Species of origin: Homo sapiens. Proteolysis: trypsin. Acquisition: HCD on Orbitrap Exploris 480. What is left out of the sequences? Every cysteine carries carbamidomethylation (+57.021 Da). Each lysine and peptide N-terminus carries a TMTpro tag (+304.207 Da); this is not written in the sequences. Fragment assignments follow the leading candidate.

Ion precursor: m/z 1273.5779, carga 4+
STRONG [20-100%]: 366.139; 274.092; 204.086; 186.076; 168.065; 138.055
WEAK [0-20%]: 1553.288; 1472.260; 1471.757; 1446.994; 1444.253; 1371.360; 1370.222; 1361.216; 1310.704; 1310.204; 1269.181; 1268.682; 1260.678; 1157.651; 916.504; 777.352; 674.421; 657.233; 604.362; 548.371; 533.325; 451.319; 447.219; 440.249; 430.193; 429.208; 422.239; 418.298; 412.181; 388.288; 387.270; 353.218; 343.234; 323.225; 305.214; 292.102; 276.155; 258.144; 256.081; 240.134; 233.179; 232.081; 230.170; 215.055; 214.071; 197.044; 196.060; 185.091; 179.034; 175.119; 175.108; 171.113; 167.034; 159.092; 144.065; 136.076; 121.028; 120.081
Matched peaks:
138.055	HexNAc fragment
204.086	HexNAc
274.092	NeuAc-H2O
168.065	HexNAc-2H2O
366.139	HexHexNAc
186.076	HexNAc-H2O
1370.222	Y1^2
292.102	NeuAc
175.119	y1
144.065	HexNAc fragment
533.325	b2
120.081	F immonium
1269.181	Y0^2 13C
604.362	b3
1472.260	Y2^2 13C
305.214	tag ion
674.421	y6
418.298	b1
1471.757	Y2^2
1268.682	Y0^2
387.270	y3
657.233	HexHexNAcNeuAc
916.504	b6
1157.651	b8
Interpretation: LDAPTNLQFVNETDSTVLVR, glycosylated (about 2555 Da of glycan, composition uncertain)
Match probability: 90%
Also possible: none close
Measured neutral mass: 5090.282 Da